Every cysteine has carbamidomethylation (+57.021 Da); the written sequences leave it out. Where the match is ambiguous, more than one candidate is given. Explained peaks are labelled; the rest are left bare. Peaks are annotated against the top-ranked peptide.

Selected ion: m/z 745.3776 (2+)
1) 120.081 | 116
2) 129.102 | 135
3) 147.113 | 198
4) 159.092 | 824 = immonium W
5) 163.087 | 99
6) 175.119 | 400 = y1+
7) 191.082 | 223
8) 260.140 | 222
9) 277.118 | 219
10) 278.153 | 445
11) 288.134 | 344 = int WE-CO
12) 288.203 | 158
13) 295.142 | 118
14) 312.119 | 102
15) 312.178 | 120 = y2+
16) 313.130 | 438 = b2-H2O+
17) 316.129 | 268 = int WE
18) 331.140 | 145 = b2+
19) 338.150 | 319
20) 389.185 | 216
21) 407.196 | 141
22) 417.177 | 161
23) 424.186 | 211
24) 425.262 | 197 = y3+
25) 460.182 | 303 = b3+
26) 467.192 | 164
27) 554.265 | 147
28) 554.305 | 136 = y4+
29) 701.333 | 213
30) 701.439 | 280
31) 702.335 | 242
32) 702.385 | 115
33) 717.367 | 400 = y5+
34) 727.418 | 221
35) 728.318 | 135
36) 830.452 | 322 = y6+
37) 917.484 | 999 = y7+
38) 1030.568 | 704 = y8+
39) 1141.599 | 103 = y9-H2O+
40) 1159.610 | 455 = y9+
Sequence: (carb)-TWELSLYELHR (99%)
Molecular formula: C68H100N18O20
Error: +3.0 ppm
Bond coverage: 9 of 10
Species: Homo sapiens

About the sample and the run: Biological source: Homo sapiens. Experimental condition: clinical group: histologically normal; time: adult; material: CD4+ T cells; extract: basic reversed-phase peptide fractionation; method: basic reversed-phase fractionation, LTQ Orbitrap Elite; fraction: 21. For digestion, trypsin was used. Fragmentation | HCD.